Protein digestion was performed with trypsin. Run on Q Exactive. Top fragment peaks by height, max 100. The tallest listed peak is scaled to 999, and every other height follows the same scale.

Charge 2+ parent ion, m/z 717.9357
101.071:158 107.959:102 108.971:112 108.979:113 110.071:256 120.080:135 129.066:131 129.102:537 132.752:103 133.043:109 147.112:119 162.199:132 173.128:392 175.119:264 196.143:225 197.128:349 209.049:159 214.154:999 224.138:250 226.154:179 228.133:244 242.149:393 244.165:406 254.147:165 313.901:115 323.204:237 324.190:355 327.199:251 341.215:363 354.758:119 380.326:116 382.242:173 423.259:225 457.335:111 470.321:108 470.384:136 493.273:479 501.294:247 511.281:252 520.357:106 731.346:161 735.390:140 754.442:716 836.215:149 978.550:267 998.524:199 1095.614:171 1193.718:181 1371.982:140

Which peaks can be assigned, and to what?
147.11 = y1 +K; 244.17 = y2 +P; 501.29 = y4 +KE; 754.44 = y7 +PGV; 1193.72 = y11; 242.15 = b2 +QI; 341.22 = b3 +V; 129.10 = y1-H2O; 226.15 = y2-H2O; 978.55 = y9-NH3; 224.14 = b2-H2O; 323.20 = b3-H2O; 324.19 = b3-NH3; 423.26 = b4-NH3; 101.07 = a1; 214.15 = a2; 228.13 = int VQ; 254.15 = int PGV; 327.20 = int VVQ; 382.24 = int PGVK; 511.28 = int PGVKE

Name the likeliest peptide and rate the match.
1. QIVVQLPGVKEPK (prob. 99%)